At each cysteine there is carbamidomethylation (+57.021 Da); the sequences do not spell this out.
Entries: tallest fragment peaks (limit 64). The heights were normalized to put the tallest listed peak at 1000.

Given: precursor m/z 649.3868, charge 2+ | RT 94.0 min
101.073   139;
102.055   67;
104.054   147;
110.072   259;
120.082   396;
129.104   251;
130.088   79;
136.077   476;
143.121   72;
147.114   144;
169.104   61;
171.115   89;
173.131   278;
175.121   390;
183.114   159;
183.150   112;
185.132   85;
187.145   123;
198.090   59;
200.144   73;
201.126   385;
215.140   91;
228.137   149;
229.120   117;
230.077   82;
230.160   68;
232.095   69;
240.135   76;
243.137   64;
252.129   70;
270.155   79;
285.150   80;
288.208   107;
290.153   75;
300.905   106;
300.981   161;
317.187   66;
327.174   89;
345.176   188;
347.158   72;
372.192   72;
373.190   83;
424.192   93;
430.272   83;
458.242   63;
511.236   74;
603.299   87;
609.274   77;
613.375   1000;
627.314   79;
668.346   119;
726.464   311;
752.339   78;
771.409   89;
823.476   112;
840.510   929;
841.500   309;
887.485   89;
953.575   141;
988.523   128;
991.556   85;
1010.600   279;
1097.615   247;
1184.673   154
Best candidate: LSSGINLPLLDR
Match probability: 99%
Lower-ranked matches: none
Molecular formula: C57H100N16O18; Precursor mass error: +14.5 ppm; Share of listed intensity explained: 51%; Cleavages seen: 9 of 11; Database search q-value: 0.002; From protein: Ephrin type-B receptor 2 (EPHB2, P29323); Protein positions: 896-907; Taxon: Homo sapiens; Observed mass: 1296.759 Da; Termini: one end was not made by the enzyme; Residues the ladder does not order: P8-L10
What each peak is: int(GI-CO) (143.121) | int(GI) (171.115) | a(2) (173.131) | y(1) (175.121) | b(2)-H2O (183.114) | b(2) (201.126) | int(IN) (228.137) | int(LD) (229.120) | int(SSG) (232.095) | y(2) (290.153) | a(4) (317.187) | b(4)-H2O (327.174) | b(4) (345.176) | int(SGIN) (372.192) | y(5) (613.375) | y(6) (726.464) | y(7)-NH3 (823.476) | y(7) (840.510) | y(8) (953.575) | y(9) (1010.600) | y(10) (1097.615) | y(11) (1184.673)

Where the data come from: The sample derives from Homo sapiens. Proteins were proteolysed with trypsin. Run on Q Exactive, fragmented with HCD.